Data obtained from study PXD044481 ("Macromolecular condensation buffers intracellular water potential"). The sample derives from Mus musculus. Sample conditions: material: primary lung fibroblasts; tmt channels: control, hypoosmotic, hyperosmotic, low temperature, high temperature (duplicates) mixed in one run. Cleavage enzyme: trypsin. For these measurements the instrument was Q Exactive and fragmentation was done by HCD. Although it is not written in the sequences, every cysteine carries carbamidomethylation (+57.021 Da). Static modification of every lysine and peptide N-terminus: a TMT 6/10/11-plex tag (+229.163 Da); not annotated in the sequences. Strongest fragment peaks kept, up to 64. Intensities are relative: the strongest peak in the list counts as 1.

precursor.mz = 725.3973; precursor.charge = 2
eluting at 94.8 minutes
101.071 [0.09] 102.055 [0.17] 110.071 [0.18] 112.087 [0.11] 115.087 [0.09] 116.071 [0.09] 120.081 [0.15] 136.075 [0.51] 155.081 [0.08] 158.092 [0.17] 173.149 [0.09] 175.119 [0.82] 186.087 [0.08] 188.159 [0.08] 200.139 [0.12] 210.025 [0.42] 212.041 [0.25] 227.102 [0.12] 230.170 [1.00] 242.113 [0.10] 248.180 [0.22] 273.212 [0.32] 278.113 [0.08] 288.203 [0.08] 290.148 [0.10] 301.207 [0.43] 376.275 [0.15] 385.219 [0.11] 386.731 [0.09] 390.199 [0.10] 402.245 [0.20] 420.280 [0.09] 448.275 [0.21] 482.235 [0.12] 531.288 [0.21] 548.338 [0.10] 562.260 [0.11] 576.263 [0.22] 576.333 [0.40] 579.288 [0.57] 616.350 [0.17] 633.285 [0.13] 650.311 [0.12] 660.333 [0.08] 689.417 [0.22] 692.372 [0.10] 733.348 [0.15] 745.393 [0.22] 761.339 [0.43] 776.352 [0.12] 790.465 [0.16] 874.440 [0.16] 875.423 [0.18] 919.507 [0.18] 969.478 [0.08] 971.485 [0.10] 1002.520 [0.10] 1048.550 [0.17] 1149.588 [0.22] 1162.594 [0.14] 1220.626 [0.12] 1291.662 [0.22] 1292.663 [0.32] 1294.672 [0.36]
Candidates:
* AFQLTEENIR (0.99)
Modified residues: only the fixed ones; Elemental formula: C61[13C]4H105N16[15N]O20; Calculated mass: 1448.7826 Da; Precursor error: -1.8 ppm; Matched intensity: 46%; Bond coverage: 9 of 9; Protein match: Poly(A) RNA polymerase, mitochondrial (Mtpap, Q9D0D3); Taxon: Mus musculus; Residues the ladder does not order: none
Explained peaks: 101.071: imm Q, 102.055: imm E, 112.087: imm R-NH3, 120.081: imm F, 158.092: y1-NH3, 175.119: y1, 230.170: intact tag, 273.212: a1, 288.203: y2, 301.207: b1, 385.219: y3-NH3, 402.245: y3, 420.280: a2, 448.275: b2, 531.288: y4, 548.338: a3, 576.333: b3, 660.333: y5, 689.417: b4, 790.465: b5, 919.507: b6, 1002.520: y8, 1048.550: b7, 1149.588: y9, 1162.594: b8